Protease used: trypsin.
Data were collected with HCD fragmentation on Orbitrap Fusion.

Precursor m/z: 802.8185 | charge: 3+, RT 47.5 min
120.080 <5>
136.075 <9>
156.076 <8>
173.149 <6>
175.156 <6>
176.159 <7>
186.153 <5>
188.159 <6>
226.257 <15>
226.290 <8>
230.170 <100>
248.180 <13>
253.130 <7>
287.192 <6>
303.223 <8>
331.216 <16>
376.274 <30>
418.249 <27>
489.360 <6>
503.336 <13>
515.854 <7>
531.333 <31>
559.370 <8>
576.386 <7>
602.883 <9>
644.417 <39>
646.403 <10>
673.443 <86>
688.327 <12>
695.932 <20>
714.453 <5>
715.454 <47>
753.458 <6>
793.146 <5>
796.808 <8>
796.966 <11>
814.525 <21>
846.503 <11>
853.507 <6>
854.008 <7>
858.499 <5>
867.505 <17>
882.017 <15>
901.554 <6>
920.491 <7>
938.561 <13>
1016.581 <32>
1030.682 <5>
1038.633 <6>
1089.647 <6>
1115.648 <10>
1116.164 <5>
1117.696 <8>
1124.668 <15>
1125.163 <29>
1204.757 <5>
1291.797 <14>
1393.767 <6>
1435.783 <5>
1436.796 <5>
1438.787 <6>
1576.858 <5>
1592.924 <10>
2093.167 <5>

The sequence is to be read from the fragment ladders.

The precursor at m/z 802.8185 with charge 3+ has a neutral mass of 2405.434 Da.

Stepping through the y ions from the C-terminus, beginning from water plus a proton (19.018):
y1 376.274: +357.256 = K(+229.16)
y2 489.360: +113.086 = L/I
y3 576.386: +87.026 = S
y4 673.443: +97.057 = P
y ion 1204.757: +531.314 = an open gap
y ion 1291.797: +87.040 = S
y ion 1592.924: +301.127 = an open gap
Remaining mass between the last y ion and MH+: 813.52 = an open gap

From a start of one proton (1.007), the b ions read from the N-terminal end:
b1 331.216: +330.209 = T with the terminal +229.16
b2 418.249: +87.033 = S
b3 531.333: +113.084 = L/I
b4 644.417: +113.084 = L/I
b5 715.454: +71.037 = A
b6 814.525: +99.071 = V
b7 901.554: +87.029 = S
b8 1016.581: +115.027 = D
b9 1115.648: +99.067 = V

Result: [+229.1629]-TSLLAVSDVS[531.314]PSLK[+229.1629], incomplete where a mass is shown. Leu and Ile weigh the same, so both are written L.

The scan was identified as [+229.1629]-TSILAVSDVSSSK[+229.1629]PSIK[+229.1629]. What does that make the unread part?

531.314 = SSK[+229.1629] (calculated 531.322)
Peptide mass: 2405.435 Da (calculated).

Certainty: 0.99
Marked peaks:
tag ion: 230.17
y(4): 673.44
b(5): 715.45
b(4): 644.42
b(8): 1016.58
b(3): 531.33
y(1): 376.27
b(2): 418.25
b(6): 814.53
y(9) 2+: 695.93
b(13) 2+: 867.51
b(1): 331.22
y(13) 2+: 882.02
y(8): 1291.80
y(14) 2+: 938.56
a(3): 503.34
y(12) 2+: 846.50
y(11) 2+: 796.97
y(8) 2+: 646.40
y(11): 1592.92
b(9): 1115.65
y(7) 2+: 602.88
y(6) 2+: 559.37
p-H2O 3+: 796.81
a(1): 303.22
y(5) 2+: 515.85
y(3): 576.39
y(2): 489.36
b(7): 901.55
y(7): 1204.76
b(13)-H2O 2+: 858.50